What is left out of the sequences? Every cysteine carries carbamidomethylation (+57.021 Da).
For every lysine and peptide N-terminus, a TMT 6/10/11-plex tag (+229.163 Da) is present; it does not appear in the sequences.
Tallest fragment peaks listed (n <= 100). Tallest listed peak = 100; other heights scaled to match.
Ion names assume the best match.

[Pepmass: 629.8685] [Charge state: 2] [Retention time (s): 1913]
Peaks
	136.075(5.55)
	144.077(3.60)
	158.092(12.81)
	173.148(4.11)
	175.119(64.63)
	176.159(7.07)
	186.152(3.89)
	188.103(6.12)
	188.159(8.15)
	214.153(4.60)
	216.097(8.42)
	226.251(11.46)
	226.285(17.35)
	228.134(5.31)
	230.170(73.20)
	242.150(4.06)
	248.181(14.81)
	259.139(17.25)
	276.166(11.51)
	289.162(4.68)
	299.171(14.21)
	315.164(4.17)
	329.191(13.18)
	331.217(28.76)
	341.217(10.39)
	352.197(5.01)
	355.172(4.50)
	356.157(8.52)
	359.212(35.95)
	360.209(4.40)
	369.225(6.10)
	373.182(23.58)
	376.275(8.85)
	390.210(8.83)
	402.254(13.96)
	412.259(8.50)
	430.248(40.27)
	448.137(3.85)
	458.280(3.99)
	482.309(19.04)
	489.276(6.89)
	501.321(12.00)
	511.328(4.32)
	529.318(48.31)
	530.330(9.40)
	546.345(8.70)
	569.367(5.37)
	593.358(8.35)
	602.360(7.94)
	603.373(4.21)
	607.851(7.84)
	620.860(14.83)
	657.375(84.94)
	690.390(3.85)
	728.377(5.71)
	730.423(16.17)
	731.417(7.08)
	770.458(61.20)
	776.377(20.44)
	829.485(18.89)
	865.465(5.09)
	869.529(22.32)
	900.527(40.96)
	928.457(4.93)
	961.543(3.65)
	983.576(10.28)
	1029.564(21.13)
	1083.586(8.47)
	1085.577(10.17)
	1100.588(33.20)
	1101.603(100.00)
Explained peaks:
158.092,y1-NH3
175.119,y1
188.103,NT-CO internal
214.153,QL-CO internal
216.097,NT internal
228.134,VQ internal
230.170,whole tag
242.150,QL internal
259.139,y2-NH3
276.166,y2
299.171,AVQ internal
315.164,VNT internal
331.217,a1
341.217,VQL internal
359.212,b1
373.182,y3-NH3
390.210,y3
402.254,a2
430.248,b2
489.276,y4
501.321,a3
529.318,b3
602.360,y5
620.860,precursor-H2O^2
657.375,b4
730.423,y6
770.458,b5
829.485,y7
869.529,b6
900.527,y8
983.576,b7
Best candidate: EAVQLVNTR (firm)
Modifications: only the fixed ones
Chemical formula: C51[13C]4H96N15[15N]O17
Theoretical neutral mass: 1257.7244 Da
Precursor error: -1.5 ppm
Bond coverage: 8 of 8
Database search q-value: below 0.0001
Taxon: Homo sapiens
Measured neutral mass: 1257.722 Da
Residues whose order the peaks leave open: none

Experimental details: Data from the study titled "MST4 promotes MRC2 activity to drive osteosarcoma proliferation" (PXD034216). Organism: Homo sapiens. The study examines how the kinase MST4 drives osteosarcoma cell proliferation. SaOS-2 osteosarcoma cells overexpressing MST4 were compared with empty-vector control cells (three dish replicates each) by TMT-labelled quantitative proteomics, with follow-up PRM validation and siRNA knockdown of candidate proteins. Cell pellets lysed in SDT buffer, FASP trypsin digestion, TMT 6-plex labelling, high-pH reverse-phase fractionation, nanoLC C18 separation, Orbitrap data-dependent top10 HCD acquisition in positive mode. The sample: strain: SaOS-2; material: osteosarcoma cells; tmt mix: MST4 overexpression and empty vector control, three replicates each. Digest: trypsin. Spectra were acquired by HCD fragmentation; the instrument was Orbitrap Fusion.